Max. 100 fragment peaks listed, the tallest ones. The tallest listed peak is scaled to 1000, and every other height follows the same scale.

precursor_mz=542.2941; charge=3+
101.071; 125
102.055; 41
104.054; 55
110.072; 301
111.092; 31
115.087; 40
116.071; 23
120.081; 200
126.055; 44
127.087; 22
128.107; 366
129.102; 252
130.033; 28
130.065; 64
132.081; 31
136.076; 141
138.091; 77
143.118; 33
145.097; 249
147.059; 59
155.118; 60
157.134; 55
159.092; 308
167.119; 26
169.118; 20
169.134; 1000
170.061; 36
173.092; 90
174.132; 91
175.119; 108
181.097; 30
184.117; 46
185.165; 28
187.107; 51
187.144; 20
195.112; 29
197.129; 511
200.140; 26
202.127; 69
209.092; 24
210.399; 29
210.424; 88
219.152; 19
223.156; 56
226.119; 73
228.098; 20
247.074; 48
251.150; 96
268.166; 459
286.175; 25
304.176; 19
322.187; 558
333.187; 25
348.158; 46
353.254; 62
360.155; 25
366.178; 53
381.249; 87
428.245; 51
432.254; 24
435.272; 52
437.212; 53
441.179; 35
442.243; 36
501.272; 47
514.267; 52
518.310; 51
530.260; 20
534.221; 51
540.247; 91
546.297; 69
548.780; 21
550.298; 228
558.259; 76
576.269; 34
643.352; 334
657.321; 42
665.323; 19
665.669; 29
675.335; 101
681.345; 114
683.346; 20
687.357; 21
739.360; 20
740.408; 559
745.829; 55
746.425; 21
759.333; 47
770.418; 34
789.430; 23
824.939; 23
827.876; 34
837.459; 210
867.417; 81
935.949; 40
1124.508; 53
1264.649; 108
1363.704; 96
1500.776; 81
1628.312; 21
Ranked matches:
#1 EPYSVVIPPPNVTGR 99%
Elemental formula: C74H117N19O22
Precursor error: -1.0 ppm
Share of listed intensity explained: 19%
Backbone bonds with an ion: 9 of 14
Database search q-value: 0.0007
Protein: Valine--tRNA ligase (valS, Q05873)
Organism: Bacillus subtilis
Order taken from the database: E1-V5, T13-G14
Assigned peaks:
* 102.06 = a1
* 136.08 = imm(Y)
* 175.12 = y1
* 209.09 = b2-H2O
* 333.19 = y3
* 432.25 = y4
* 546.30 = y5
* 558.26 = b5-H2O
* 576.27 = b5
* 643.35 = y6
* 657.32 = b6-H2O
* 675.34 = b6
* 740.41 = y7
* 770.42 = b7-H2O
* 837.46 = y8

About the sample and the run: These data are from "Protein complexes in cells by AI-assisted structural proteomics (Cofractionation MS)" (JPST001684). The sample was prepared from Bacillus subtilis subsp. subtilis str. 168. Sample conditions: strain: 168. Digestion of the proteins employed trypsin. Spectra from Q Exactive.